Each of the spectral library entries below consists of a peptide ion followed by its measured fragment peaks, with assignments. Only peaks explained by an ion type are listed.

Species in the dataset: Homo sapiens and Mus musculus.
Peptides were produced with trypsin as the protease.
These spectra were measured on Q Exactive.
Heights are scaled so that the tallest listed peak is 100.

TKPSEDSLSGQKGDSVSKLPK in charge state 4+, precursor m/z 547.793
212.139 27 b2-H2O+
226.154 23 y2-H2O+
230.149 47 b2+
240.133 10 internal-LSG-H2O
244.165 99 y2+
258.142 6 internal-LSG
296.122 12 internal-PSE-H2O
314.133 9 internal-PSE
332.108 8 internal-SED
357.247 15 y3+
379.740 8 y7++
429.159 30 internal-PSED
516.191 14 internal-PSEDS
529.808 6 y10++
572.378 20 y5+
622.355 24 y12++
653.671 100 y19+++
656.858 10 y13-H2O++
658.294 9 b6+
665.869 66 y13++
722.407 8 y14++
722.909 12 y14++ isotope
727.336 8 b7-H2O+
745.340 23 b7+
758.475 8 y7+
759.350 8 b15++
765.925 9 y15++
766.420 11 y15++ isotope
814.428 7 y16-H2O++
823.449 18 y16++
858.427 20 b8+
879.446 7 y17-NH3++
887.957 24 y17++
922.472 8 y18-H2O++
930.526 25 y9+
931.480 54 y18++
1058.600 10 y10+
Confidence: 99%

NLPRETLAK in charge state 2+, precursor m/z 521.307
74.061 3 immonium T
84.045 5 immonium E-H2O
84.081 37 immonium K-NH3
86.097 42 immonium L/I
87.056 3 a1+
101.108 3 immonium K
102.055 3 immonium E
129.102 57 y1-H2O+
130.086 34 y1-NH3+
147.113 61 y1+
200.139 100 a2+
201.123 4 y2-NH3+
218.150 33 y2+
228.134 19 b2+
325.187 2 b3+
331.233 3 y3+
347.188 2 b6-H2O++
356.193 2 b6++
398.736 4 y7-H2O++
407.742 32 y7++
464.284 6 y8++
481.290 2 b4+
484.250 3 internal-PRET
512.301 4 precursor-H2O++
512.793 23 precursor-NH3++
597.335 4 internal-PRETL
610.332 4 b5+
668.369 8 internal-PRETLA
711.377 13 b6+
717.422 2 y6+
796.468 16 y7-H2O+
797.451 12 y7-NH3+
814.477 57 y7+
824.462 29 b7+
867.503 13 a8+
878.469 3 b8-NH3+
895.499 32 b8+
Confidence: 99%

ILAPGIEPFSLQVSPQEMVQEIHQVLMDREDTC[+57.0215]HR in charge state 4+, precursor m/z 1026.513
298.211 19 b3+
314.147 5 internal-PFS-H2O
329.181 6 internal-SLQ
332.159 11 internal-PFS
339.201 8 internal-LAPG
355.160 20 internal-PQE
397.207 70 internal-PGIE
428.248 5 internal-SLQV
442.191 7 internal-SPQE
445.243 5 internal-PFSL
452.285 9 b5+
486.199 5 internal-PQEM
487.214 13 y7++
537.374 6 a6+
565.370 14 b6+
573.251 16 y4+
641.327 9 internal-PGIEPF
666.418 4 a7+
694.412 18 b7+
780.354 9 y12++
848.885 21 y13++
884.408 53 y21+++
905.426 15 y14++
913.419 24 y22+++
946.449 5 y23+++
952.209 28 y32++++
952.459 80 y32++++ isotope
952.707 89 y32++++ 2nd isotope
969.951 22 y15++
973.422 10 y7+
1033.978 39 y16++
1083.511 29 y17++
1137.208 31 y28+++
1137.543 79 y28+++ isotope
1149.031 25 y18++
1205.046 5 y19-NH3++
1213.556 24 y19++
1266.705 6 b12+
1269.279 15 y32+++
1269.603 52 y32+++ isotope
1277.590 9 y20++
1317.604 11 y21-NH3++
1326.107 100 y21++
1361.118 10 y22-NH3++
1369.623 73 y22++
1419.157 34 y23++
1474.680 9 y24-NH3++
1483.187 13 y24++
1539.732 5 y25++
1583.249 6 y26++
1705.305 8 y28++
Confidence: 99%

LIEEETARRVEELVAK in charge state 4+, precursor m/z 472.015
130.086 23 y1-NH3+
147.112 23 y1+
199.180 52 a2+
200.139 5 y2-H2O+
201.122 2 y2-NH3+
215.139 2 internal-IE-CO
218.149 12 y2+
227.175 7 b2+
231.096 2 internal-ET
243.132 2 internal-IE
317.215 2 y3+
430.299 2 y4+
467.598 4 y12+++
510.612 11 y13+++
550.335 2 y9++
553.626 100 y14+++
577.333 1 y10-NH3++
591.320 53 y15+++
627.853 3 y11-NH3++
636.374 2 y11++
700.891 2 y12++
728.373 13 b12++
765.406 4 y13++
784.910 2 b13++
821.426 2 y14-NH3++
821.930 2 y14-NH3++ isotope
822.433 4 y14-NH3++ 2nd isotope
829.937 3 y14++
Confidence: 99%

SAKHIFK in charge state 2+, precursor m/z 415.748
60.045 7 a1+
84.081 34 immonium K-NH3
86.097 14 immonium L/I
101.107 3 immonium K
110.071 9 immonium H
120.081 13 immonium F
129.102 100 y1-H2O+
130.086 22 y1-NH3+
131.081 28 a2+
147.112 34 y1+
159.076 12 b2+
200.138 3 internal-AK
223.155 8 internal-HI-CO
233.164 1 internal-IF-CO
251.150 12 internal-HI
261.160 1 internal-IF
266.163 1 internal-KH
269.160 3 b5++
272.665 1 y4++
276.171 4 y2-H2O+
287.171 1 b3+
294.181 18 y2+
328.199 4 y5-NH3++
336.712 9 y5++
372.231 9 y6++
379.245 3 internal-KHI
398.215 3 internal-HIF
406.218 15 b4-H2O+
406.743 9 precursor-H2O++
424.228 7 b4+
519.302 2 b5-H2O+
537.313 15 b5+
544.323 14 y4+
656.386 1 a6+
672.419 7 y5+
684.381 5 b6+
743.449 1 y6+
Confidence: 99%

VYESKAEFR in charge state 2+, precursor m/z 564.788
84.045 5 immonium E-H2O
84.081 4 immonium K-NH3
102.055 3 immonium E
112.087 2 immonium R-NH3
136.075 77 immonium Y
175.118 11 y1+
198.124 2 internal-SK-H2O
199.071 1 internal-ES-H2O
216.133 9 internal-SK
217.082 1 internal-ES
235.143 100 a2+
263.138 47 b2+
265.117 12 internal-YE-CO
293.112 12 internal-YE
305.159 3 y2-NH3+
322.186 31 y2+
325.686 2 y5++
327.164 1 internal-ESK-H2O
345.176 1 internal-ESK
360.196 1 y6-H2O++
369.199 20 y6++
380.143 3 internal-YES
392.176 8 b3+
416.210 3 internal-ESKA
424.715 35 y7-H2O++
433.220 2 y3-H2O+
433.720 16 y7++
451.227 9 y3+
479.213 2 b4+
506.249 5 y8-H2O++
515.252 67 y8++
522.266 35 y4+
555.782 5 precursor-H2O++
650.360 21 y5+
660.327 2 b6-H2O+
678.344 1 b6+
719.381 2 y6-H2O+
720.369 2 y6-NH3+
737.392 66 y6+
807.386 3 b7+
848.426 8 y7-H2O+
849.411 5 y7-NH3+
866.434 82 y7+
1029.497 19 y8+
Confidence: 99%